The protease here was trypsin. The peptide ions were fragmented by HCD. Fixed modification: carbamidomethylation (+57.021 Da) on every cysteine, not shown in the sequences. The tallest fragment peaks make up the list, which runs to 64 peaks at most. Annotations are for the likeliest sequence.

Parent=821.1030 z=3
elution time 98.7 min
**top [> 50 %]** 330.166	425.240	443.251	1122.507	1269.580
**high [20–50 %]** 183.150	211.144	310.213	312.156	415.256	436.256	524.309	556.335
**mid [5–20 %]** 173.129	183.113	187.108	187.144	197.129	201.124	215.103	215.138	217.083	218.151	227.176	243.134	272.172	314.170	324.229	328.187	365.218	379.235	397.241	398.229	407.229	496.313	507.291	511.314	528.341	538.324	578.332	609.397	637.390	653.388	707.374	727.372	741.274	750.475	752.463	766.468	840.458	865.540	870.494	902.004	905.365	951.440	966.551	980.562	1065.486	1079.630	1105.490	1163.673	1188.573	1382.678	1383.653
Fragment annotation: 425.240 is b4-H2O | 1122.507 is y11 | 330.166 is b3 | 443.251 is b4 | 1269.580 is y12 | 312.156 is b3-H2O | 211.144 is int IP | 524.309 is int PLVDV | 556.335 is b5 | 183.150 is int IP-CO | 436.256 is y4 | 415.256 is a4 | 310.213 is int PLV | 365.218 is y3 | 578.332 is y6 | 637.390 is int PLVDVL | 507.291 is y5 | 1065.486 is y10 | 538.324 is b5-H2O | 218.151 is y2 | 183.113 is y3^2+ | 707.374 is y7 | 528.341 is a5 | 217.083 is int SE | 201.124 is b2 | 328.187 is int LVD | 980.562 is b9 | 766.468 is b7 | 215.103 is int VD | 951.440 is y9 | 1079.630 is b10 | 243.134 is int EI | 865.540 is b8 | 653.388 is b6 | 1105.490 is y11-NH3 | 324.229 is int IIP | 227.176 is int II | 215.138 is int EI-CO | 314.170 is int VDV | 173.129 is a2 | 187.108 is int VD-CO
Call: LSEIIPLVDVLFGNEDEAAAFAK
Confidence: almost certain
Modified residues: none
Formula: C113H177N25O36
Precursor mass error: +3.4 ppm
Explained intensity: 82%
Bond coverage: 19 of 22
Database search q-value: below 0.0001
Measured neutral mass: 2460.287 Da